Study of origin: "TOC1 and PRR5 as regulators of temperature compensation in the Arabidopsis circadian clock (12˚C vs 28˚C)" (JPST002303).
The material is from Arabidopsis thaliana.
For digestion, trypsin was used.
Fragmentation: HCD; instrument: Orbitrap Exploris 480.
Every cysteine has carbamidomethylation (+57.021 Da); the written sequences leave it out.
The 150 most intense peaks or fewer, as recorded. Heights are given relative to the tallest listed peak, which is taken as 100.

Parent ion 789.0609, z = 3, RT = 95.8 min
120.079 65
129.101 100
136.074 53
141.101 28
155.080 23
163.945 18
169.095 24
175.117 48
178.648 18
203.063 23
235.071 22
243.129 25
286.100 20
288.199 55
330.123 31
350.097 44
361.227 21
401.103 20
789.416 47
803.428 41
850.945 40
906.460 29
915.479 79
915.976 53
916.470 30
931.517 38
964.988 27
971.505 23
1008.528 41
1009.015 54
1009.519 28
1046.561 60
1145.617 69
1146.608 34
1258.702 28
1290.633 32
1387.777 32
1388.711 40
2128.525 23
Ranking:
1. SDM(+15.99)SVEEAIELVDKCILEIR, 90%
Modified residues: oxidation on M3; Calculated monoisotopic mass: 2364.1553 Da; Explained intensity: 45%; Observed mass: 2364.161 Da; Residues the ladder does not order: S1-D2, S4-V5, E7-E10, C15-E18
Peak identities: y_1 175.12, y_2 288.20, y_6 803.43, y_7 931.52, y_8 1046.56, y_9 1145.62, y_10 1258.70, y_14++ 850.95, y_15++ 915.48, y_17++ 1008.53, b_2 203.06, b_3 350.10, y_15-H2O++ 906.46, b_3-CH4SO 286.10, y_15++ M+1 915.98